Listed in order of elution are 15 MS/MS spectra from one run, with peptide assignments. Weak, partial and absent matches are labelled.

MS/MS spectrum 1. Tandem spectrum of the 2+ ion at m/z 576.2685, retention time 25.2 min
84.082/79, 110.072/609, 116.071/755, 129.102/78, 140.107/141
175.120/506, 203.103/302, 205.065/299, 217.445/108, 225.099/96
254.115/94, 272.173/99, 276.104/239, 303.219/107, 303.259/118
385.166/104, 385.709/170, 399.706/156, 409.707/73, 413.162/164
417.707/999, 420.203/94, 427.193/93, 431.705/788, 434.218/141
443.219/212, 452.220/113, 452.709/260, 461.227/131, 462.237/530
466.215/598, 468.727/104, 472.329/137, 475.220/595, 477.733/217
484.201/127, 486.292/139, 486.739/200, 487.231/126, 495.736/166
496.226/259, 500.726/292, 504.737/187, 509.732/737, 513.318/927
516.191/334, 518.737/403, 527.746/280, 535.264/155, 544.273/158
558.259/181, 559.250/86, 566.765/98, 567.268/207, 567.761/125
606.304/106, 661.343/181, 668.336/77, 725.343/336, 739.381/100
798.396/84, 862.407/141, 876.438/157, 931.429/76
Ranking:
#1 M(+15.99)GAHAGK(+56.03)HSSP	90%
Assignments: imm. H at 110.072, y1+ at 116.071, y2+ at 203.103, b2+ at 205.065, int HS at 225.099, b3+ at 276.104, a4+ at 385.166, b4+ at 413.162, b5-CH4SO+ at 420.203, y4+ at 427.193, b8++ at 431.705, b9-H2O++ at 466.215, b9++ at 475.220, b5+ at 484.201, b10-H2O++ at 509.732, b10++ at 518.737, precursor-CH4SO++ at 544.273, precursor-H2O++ at 567.268, precursor-NH3++ at 567.761, b7-CH4SO+ at 661.343, y6+ at 668.336, b7+ at 725.343, y7+ at 739.381, b8+ at 862.407, y8+ at 876.438, b9-H2O+ at 931.429

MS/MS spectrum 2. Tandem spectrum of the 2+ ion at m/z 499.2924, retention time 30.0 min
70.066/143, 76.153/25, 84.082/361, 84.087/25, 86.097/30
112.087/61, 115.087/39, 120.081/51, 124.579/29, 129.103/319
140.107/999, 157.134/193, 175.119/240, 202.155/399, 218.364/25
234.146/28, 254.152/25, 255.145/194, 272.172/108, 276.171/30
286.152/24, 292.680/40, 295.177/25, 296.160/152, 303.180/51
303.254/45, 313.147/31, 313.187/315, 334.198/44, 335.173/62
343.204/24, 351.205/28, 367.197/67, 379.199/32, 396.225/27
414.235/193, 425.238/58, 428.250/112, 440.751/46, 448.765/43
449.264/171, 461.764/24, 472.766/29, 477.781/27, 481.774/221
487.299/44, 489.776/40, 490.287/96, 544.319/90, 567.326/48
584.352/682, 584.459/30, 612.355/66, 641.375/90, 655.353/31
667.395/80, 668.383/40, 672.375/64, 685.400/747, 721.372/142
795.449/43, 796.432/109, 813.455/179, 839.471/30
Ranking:
#1 K(+56.03)QTPK(+56.03)QR	90%
Assignments: imm. P at 70.066, imm. R-NH3 at 112.087, a1+ at 157.134, y1+ at 175.119, y2-NH3+ at 286.152, y4++ at 292.680, b2-H2O+ at 295.177, b2-NH3+ at 296.160, y2+ at 303.180, b2+ at 313.187, y5-H2O++ at 334.198, y5++ at 343.204, b3-H2O+ at 396.225, b3+ at 414.235, y3+ at 487.299, precursor-H2O++ at 490.287, y4-NH3+ at 567.326, y4+ at 584.352, y5-H2O+ at 667.395, y5+ at 685.400, y6-H2O+ at 795.449, y6-NH3+ at 796.432, y6+ at 813.455

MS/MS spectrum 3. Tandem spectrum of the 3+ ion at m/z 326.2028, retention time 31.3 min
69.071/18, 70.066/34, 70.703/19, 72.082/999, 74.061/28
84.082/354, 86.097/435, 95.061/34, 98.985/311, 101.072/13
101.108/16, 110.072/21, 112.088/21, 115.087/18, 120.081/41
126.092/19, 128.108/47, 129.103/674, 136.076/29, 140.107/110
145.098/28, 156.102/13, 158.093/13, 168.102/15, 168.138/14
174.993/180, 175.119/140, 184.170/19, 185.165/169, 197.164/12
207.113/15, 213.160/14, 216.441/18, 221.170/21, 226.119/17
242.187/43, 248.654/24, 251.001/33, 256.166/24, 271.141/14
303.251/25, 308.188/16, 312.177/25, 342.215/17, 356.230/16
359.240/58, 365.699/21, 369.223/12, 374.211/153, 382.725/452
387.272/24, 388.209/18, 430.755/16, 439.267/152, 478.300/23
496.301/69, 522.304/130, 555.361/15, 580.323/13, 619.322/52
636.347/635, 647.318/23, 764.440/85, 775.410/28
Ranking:
#1 VIKNYK(+56.03)R	90%
Assignments: imm. V at 72.082, imm. K-NH3 at 84.082, imm. L/I at 86.097, imm. K at 101.108, imm. R-NH3 at 112.088, imm. Y at 136.076, y1-NH3+ at 158.093, y1+ at 175.119, a2+ at 185.165, b2+ at 213.160, int IK at 242.187, y2-NH3+ at 342.215, int IKN at 356.230, y2+ at 359.240, y5-NH3++ at 374.211, y5++ at 382.725, y6-NH3++ at 430.755, y6++ at 439.267, y3+ at 522.304, y4-NH3+ at 619.322, y4+ at 636.347, y5+ at 764.440

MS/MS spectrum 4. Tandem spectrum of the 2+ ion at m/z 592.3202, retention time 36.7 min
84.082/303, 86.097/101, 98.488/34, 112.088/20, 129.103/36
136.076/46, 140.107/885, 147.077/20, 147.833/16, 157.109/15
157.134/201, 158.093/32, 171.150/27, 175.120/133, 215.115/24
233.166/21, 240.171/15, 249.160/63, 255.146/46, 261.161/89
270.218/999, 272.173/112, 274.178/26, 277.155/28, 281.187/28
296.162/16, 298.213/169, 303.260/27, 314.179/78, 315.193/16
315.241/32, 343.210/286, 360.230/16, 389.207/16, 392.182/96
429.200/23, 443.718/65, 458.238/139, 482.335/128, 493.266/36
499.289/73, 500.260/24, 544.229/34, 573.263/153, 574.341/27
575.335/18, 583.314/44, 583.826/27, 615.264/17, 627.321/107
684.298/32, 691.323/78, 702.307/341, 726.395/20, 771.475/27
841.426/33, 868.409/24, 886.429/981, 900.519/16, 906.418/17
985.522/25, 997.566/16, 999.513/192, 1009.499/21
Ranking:
#1 K(+56.03)IK(+56.03)EDDAPR	85%
Assignments: imm. L/I at 86.097, imm. R-NH3 at 112.088, y1-H2O+ at 157.109, a1+ at 157.134, y1-NH3+ at 158.093, y1+ at 175.120, y2-NH3+ at 255.146, a2+ at 270.218, y2+ at 272.173, b2-NH3+ at 281.187, b2+ at 298.213, y3+ at 343.210, int K(+56.03)ED at 429.200, y7++ at 443.718, y4+ at 458.238, b3+ at 482.335, y8++ at 500.260, int K(+56.03)EDD at 544.229, y5+ at 573.263, precursor-H2O++ at 583.314, y6-H2O+ at 684.298, y6+ at 702.307, b6+ at 841.426, y7+ at 886.429, y8+ at 999.513

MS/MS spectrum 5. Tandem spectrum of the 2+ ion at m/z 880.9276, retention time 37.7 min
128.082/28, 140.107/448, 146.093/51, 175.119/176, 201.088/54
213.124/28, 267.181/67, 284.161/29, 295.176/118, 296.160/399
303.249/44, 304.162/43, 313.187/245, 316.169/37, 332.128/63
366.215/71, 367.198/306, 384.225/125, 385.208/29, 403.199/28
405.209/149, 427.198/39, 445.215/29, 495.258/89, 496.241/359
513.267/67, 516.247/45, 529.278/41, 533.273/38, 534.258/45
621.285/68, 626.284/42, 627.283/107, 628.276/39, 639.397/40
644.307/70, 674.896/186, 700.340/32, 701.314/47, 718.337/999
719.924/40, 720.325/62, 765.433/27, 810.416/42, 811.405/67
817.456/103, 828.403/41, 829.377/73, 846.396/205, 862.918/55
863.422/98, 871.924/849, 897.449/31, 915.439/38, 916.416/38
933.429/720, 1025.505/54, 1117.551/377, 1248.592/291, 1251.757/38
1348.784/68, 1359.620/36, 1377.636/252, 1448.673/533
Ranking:
#1 QK(+56.03)AEMK(+56.03)SQPSETER	90%
Assignments: y1+ at 175.119, int AE at 201.088, b2-H2O+ at 295.176, b2-NH3+ at 296.160, y2+ at 304.162, b2+ at 313.187, int MK(+56.03) at 316.169, int AEM at 332.128, b3-H2O+ at 366.215, b3-NH3+ at 367.198, b3+ at 384.225, int K(+56.03)AE at 385.208, int MK(+56.03)S at 403.199, y3+ at 405.209, int EMK(+56.03) at 445.215, b4-H2O+ at 495.258, b4-NH3+ at 496.241, b4+ at 513.267, y4-H2O+ at 516.247, y4+ at 534.258, y5+ at 621.285, b5-NH3+ at 627.283, b5+ at 644.307, y6-NH3+ at 701.314, y6+ at 718.337, b6-H2O+ at 810.416, b6-NH3+ at 811.405, y7-NH3+ at 829.377, y7+ at 846.396, precursor-H2O++ at 871.924, b7-H2O+ at 897.449, y8+ at 933.429, b8-H2O+ at 1025.505, y9+ at 1117.551, y10+ at 1248.592, y11-H2O+ at 1359.620, y11+ at 1377.636, y12+ at 1448.673

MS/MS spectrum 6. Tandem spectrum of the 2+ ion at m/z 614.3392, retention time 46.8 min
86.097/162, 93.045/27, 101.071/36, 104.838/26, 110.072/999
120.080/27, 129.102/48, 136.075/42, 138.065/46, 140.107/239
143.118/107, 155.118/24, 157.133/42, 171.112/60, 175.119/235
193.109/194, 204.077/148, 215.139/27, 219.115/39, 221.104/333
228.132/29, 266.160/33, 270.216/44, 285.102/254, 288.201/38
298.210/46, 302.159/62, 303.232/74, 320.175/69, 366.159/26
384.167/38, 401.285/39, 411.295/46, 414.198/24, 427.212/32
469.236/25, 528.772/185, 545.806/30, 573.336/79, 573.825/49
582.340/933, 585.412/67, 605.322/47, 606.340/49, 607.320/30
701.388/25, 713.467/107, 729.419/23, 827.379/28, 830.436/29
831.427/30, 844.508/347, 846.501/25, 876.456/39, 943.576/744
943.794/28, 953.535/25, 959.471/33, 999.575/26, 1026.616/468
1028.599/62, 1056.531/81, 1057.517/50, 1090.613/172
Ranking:
#1 HM(+15.99)VMQK(+56.03)LLR	90%
Assignments: imm. L/I at 86.097, imm. Q at 101.071, imm. H at 110.072, y1+ at 175.119, b2-CH4SO+ at 221.104, int K(+56.03)L-CO at 270.216, b2+ at 285.102, y2+ at 288.201, int K(+56.03)L at 298.210, b3-H2O+ at 366.159, b3+ at 384.167, y3+ at 401.285, int K(+56.03)LL at 411.295, b6++ at 414.198, y8++ at 545.806, precursor-CH4SO++ at 582.340, y4+ at 585.412, y5+ at 713.467, y6+ at 844.508, y7+ at 943.576, y8-CH4SO+ at 1026.616, y8+ at 1090.613

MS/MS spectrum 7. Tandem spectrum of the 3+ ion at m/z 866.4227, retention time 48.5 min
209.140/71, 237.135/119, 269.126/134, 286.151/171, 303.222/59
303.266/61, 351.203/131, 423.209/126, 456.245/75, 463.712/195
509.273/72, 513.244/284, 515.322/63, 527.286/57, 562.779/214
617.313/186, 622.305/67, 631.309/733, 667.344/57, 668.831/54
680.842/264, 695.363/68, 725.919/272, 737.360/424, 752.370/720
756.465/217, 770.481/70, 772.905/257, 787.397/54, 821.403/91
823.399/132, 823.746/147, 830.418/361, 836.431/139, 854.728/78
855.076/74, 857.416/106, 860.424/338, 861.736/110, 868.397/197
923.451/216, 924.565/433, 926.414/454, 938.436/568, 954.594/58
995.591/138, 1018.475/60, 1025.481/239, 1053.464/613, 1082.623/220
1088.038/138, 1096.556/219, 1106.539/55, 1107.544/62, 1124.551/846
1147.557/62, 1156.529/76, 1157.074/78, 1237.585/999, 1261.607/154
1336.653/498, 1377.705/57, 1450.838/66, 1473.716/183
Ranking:
#1 ERHPGSFDVVHVK(+57.02)DANGNSFATR	35%
Assignments: int VH-CO at 209.140, int VH at 237.135, b2-NH3+ at 269.126, b2+ at 286.151, b3+ at 423.209, b8++ at 463.712, b9++ at 513.244, b10++ at 562.779, b11-H2O++ at 622.305, b11++ at 631.309, y12++ at 668.831, b12++ at 680.842, y13++ at 737.360, y7+ at 752.370, y15++ at 836.431, b15-H2O++ at 857.416, precursor-H2O+++ at 860.424, b16++ at 923.451, b8+ at 926.414, b9+ at 1025.481, y20++ at 1088.038, a10+ at 1096.556, b10-H2O+ at 1106.539, b10-H2O+ M+1 at 1107.544, b10+ at 1124.551, y21-H2O++ at 1147.557, y11+ at 1237.585, b11+ at 1261.607, y12+ at 1336.653, y13+ at 1473.716

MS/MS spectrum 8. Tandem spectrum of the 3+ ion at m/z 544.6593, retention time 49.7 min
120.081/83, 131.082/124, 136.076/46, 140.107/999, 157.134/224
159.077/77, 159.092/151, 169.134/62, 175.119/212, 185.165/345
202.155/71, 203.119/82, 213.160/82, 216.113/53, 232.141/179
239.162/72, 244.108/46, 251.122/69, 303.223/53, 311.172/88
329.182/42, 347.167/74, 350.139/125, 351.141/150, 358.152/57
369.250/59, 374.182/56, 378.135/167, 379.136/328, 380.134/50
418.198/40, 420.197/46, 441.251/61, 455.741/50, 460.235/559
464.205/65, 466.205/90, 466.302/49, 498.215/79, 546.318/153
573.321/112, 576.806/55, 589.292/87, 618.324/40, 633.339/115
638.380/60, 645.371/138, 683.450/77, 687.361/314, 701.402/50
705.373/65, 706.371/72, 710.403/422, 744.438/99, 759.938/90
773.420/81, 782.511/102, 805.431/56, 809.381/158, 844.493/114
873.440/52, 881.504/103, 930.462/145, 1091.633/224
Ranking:
#1 IVGSK(+56.03)PLHVTLGQAR	85%
Assignments: y1+ at 175.119, a2+ at 185.165, b2+ at 213.160, int GSK(+56.03)-H2O at 311.172, int GSK(+56.03) at 329.182, y8++ at 441.251, y10++ at 546.318, b6+ at 638.380, y6+ at 645.371, y13-H2O++ at 701.402, y13++ at 710.403, y7+ at 744.438, y14++ at 759.938, y8+ at 881.504, y10+ at 1091.633

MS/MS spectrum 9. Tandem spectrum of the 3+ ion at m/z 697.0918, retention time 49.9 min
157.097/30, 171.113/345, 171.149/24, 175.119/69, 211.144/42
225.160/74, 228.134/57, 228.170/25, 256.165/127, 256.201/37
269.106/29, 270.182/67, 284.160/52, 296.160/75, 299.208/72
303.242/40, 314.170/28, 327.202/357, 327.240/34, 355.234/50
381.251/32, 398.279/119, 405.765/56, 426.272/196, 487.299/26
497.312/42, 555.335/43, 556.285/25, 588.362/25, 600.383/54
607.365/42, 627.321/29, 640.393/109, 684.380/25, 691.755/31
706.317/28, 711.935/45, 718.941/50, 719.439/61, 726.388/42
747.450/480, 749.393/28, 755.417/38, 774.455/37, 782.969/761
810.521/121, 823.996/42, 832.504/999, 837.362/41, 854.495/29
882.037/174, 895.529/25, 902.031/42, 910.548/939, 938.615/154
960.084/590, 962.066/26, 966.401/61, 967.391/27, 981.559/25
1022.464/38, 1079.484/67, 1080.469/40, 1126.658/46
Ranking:
#1 AVVGVVAGGGRIDKPILK(+56.03)AGR	85%
Assignments: int VG at 157.097, b2+ at 171.113, y1+ at 175.119, int PI at 211.144, int VAG at 228.134, int K(+56.03)A-CO at 228.170, int K(+56.03)A at 256.165, b3+ at 270.182, a4+ at 299.208, b4+ at 327.202, int VVGV at 355.234, a5+ at 398.279, y7++ at 405.765, b5+ at 426.272, y4+ at 487.299, y5+ at 600.383, y18+++ at 607.365, y19+++ at 640.393, y13++ at 718.941, y13++ M+1 at 719.439, y14++ at 747.450, y15-NH3++ at 774.455, y15++ at 782.969, y7+ at 810.521, y16-NH3++ at 823.996, y16++ at 832.504, y17++ at 882.037, y18-NH3++ at 902.031, y18++ at 910.548, y8+ at 938.615, y19++ at 960.084

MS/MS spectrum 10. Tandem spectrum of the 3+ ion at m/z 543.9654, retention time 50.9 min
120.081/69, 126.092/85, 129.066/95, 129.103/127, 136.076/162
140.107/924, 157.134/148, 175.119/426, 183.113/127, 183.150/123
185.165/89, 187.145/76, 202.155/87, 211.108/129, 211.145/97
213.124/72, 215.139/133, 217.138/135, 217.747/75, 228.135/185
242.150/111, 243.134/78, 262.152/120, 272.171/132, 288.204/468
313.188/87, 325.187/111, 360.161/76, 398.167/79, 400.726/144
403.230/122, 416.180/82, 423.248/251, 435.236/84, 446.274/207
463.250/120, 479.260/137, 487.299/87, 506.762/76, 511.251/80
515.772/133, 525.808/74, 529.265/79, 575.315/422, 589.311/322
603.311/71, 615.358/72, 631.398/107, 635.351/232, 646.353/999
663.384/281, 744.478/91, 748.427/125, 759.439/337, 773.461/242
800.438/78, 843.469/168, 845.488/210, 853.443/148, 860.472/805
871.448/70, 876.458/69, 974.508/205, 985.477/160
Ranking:
#1 AGGTEIGK(+56.03)TLAEK(+56.03)SR	90%
Assignments: b2+ at 129.066, y1+ at 175.119, y2+ at 262.152, b5-H2O+ at 398.167, b5+ at 416.180, y3+ at 446.274, b6-H2O+ at 511.251, b6+ at 529.265, y4+ at 575.315, y5+ at 646.353, y11-H2O++ at 663.384, y6+ at 759.439, b9-H2O+ at 853.443, b9+ at 871.448

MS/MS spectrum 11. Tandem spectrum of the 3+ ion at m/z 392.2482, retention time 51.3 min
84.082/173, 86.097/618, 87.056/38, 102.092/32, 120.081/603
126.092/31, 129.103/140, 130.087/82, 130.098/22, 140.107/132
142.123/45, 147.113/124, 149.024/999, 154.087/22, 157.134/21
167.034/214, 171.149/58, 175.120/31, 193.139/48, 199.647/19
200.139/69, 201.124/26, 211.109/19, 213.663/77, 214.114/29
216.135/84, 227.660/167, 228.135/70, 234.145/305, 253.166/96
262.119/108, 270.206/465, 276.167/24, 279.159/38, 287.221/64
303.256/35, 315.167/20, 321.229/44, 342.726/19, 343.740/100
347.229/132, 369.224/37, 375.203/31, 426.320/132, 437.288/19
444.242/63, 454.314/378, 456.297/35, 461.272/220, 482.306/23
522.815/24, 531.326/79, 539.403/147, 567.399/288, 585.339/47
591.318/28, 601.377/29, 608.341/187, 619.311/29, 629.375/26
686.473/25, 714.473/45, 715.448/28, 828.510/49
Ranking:
#1 IRK(+56.03)LFNLSK	90%
Assignments: imm. K-NH3 at 84.082, imm. L/I at 86.097, imm. N at 87.056, imm. F at 120.081, y1-H2O+ at 129.103, y1-NH3+ at 130.087, y1+ at 147.113, int NL-CO at 200.139, int LS at 201.124, y2-H2O+ at 216.135, b3++ at 227.660, int NL at 228.135, y2+ at 234.145, b2-NH3+ at 253.166, int FN at 262.119, int NLS at 315.167, y3+ at 347.229, int LFN at 375.203, a3+ at 426.320, b3-NH3+ at 437.288, y4-NH3+ at 444.242, b3+ at 454.314, y4+ at 461.272, y8-NH3++ at 522.815, y8++ at 531.326, a4+ at 539.403, b4+ at 567.399, y5-NH3+ at 591.318, y5+ at 608.341, a5+ at 686.473, b5+ at 714.473, b6+ at 828.510

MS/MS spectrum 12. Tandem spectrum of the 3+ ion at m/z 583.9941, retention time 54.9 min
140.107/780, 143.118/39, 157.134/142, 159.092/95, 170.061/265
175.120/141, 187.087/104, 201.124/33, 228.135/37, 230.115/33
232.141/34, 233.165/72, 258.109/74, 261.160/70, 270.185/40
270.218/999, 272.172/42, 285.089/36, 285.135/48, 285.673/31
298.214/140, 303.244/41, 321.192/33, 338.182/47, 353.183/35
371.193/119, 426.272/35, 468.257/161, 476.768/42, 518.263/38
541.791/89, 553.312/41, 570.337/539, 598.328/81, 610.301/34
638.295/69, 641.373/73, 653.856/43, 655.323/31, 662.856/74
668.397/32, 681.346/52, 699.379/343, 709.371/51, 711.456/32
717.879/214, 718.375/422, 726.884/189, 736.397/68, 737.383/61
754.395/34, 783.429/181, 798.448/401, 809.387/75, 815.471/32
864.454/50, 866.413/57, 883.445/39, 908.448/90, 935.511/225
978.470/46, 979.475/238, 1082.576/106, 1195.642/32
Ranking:
#1 K(+56.03)IQELFHVEPGLQR	90%
Assignments: a1+ at 157.134, y1+ at 175.120, int QE-CO at 230.115, int LF-CO at 233.165, int QE at 258.109, int LF at 261.160, a2+ at 270.218, int FH at 285.135, y5++ at 285.673, b2+ at 298.214, int IQE-H2O at 353.183, int IQE at 371.193, b3+ at 426.272, y8++ at 468.257, b7++ at 476.768, int QELF at 518.263, y9++ at 541.791, y5-NH3+ at 553.312, y5+ at 570.337, y10++ at 598.328, y11-H2O++ at 653.856, y11++ at 662.856, b5+ at 668.397, y6+ at 699.379, y12-H2O++ at 717.879, y12-NH3++ at 718.375, y12++ at 726.884, y13++ at 783.429, y7+ at 798.448, b6+ at 815.471, y8+ at 935.511, y9+ at 1082.576

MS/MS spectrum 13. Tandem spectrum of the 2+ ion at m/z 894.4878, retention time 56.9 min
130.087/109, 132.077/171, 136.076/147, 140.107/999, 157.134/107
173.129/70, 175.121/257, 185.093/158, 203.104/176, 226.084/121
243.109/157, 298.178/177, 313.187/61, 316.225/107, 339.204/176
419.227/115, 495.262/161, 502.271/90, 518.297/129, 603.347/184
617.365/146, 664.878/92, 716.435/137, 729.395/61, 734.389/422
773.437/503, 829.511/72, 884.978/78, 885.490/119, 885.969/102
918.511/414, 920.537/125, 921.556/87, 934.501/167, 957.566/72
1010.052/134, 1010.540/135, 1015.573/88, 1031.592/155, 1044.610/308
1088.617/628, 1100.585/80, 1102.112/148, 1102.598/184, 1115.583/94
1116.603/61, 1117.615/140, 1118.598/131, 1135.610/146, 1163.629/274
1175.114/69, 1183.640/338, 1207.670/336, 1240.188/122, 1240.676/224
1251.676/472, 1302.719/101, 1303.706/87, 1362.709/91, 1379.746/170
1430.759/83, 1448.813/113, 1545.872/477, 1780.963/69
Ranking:
#1 NQPGK(+56.03)YSQLVVETIR	90%
Assignments: imm. Y at 136.076, y1+ at 175.121, b2-NH3+ at 226.084, b2+ at 243.109, int PGK(+56.03) at 339.204, int PGK(+56.03)Y at 502.271, y4+ at 518.297, y5+ at 617.365, y6+ at 716.435, y13++ at 773.437, y7+ at 829.511, precursor-H2O++ at 885.490, precursor-NH3++ at 885.969, y8+ at 957.566, y9+ at 1044.610, y10+ at 1207.670, y12+ at 1448.813, y13+ at 1545.872

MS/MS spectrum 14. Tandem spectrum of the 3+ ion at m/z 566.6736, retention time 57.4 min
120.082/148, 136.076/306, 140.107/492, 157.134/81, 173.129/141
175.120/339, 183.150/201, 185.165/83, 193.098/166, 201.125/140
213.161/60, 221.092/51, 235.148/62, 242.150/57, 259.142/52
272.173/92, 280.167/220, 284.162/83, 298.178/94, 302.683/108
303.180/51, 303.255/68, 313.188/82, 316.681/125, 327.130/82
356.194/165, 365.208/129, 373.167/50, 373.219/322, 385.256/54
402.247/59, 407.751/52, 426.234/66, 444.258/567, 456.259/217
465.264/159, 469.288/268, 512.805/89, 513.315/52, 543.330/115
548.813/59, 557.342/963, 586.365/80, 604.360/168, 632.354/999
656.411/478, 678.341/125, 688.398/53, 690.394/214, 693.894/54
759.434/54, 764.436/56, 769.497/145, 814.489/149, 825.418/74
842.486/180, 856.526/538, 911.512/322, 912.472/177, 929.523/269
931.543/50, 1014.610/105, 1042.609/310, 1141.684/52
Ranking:
#1 RK(+56.03)QYPISLVLAPTR	90%
Assignments: imm. Y at 136.076, int IS-CO at 173.129, y1+ at 175.120, int LV-CO at 185.165, int IS at 201.125, int LV at 213.161, b3++ at 235.148, y2-NH3+ at 259.142, int PIS-H2O at 280.167, int PIS at 298.178, int K(+56.03)Q at 313.188, b4++ at 316.681, y3-NH3+ at 356.194, b5++ at 365.208, y3+ at 373.219, y7++ at 385.256, y4+ at 444.258, b7-H2O++ at 456.259, b7++ at 465.264, b3+ at 469.288, b8-H2O++ at 512.805, y5+ at 557.342, a4+ at 604.360, b4+ at 632.354, y6+ at 656.411, y7+ at 769.497, b6+ at 842.486, y8+ at 856.526, b7-H2O+ at 911.512, b7+ at 929.523, a8+ at 1014.610, b8+ at 1042.609, b9+ at 1141.684

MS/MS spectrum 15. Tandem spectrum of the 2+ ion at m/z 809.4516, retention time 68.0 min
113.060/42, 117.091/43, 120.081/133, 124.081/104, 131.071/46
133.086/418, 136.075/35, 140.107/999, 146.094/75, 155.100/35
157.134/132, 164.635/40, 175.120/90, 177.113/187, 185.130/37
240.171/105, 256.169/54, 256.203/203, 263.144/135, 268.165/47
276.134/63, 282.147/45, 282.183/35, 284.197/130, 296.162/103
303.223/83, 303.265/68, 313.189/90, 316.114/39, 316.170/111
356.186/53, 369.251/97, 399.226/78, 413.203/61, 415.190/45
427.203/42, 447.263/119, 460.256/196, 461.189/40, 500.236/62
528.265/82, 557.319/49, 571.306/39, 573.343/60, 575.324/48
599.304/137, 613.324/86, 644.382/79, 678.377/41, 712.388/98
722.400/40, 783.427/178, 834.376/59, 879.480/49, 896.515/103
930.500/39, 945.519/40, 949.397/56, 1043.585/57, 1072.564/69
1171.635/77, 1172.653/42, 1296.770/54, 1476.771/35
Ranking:
#1 K(+56.03)VDEAIALFQK(+56.03)ML	70%
#2 (+56.03)-KVDEAIALFQK(+56.03)ML	20%
Assignments (best match): imm. F at 120.081, a1+ at 157.134, a2+ at 256.203, y2+ at 263.144, b2+ at 284.197, int DEA at 316.114, int AIAL at 369.251, b3+ at 399.226, y3+ at 447.263, int FQK(+56.03) at 460.256, b4+ at 528.265, a5+ at 571.306, int LFQK(+56.03) at 573.343, y4+ at 575.324, b5+ at 599.304, b11++ at 678.377, b6+ at 712.388, y5+ at 722.400, b7+ at 783.427, b8-NH3+ at 879.480, b8+ at 896.515, b9+ at 1043.585, b10+ at 1171.635

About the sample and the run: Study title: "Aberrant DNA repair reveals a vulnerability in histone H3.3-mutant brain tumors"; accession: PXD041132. This sample is of Homo sapiens origin. Digestion enzyme: trypsin. The instrument was Q Exactive HF, and the fragmentation method was HCD.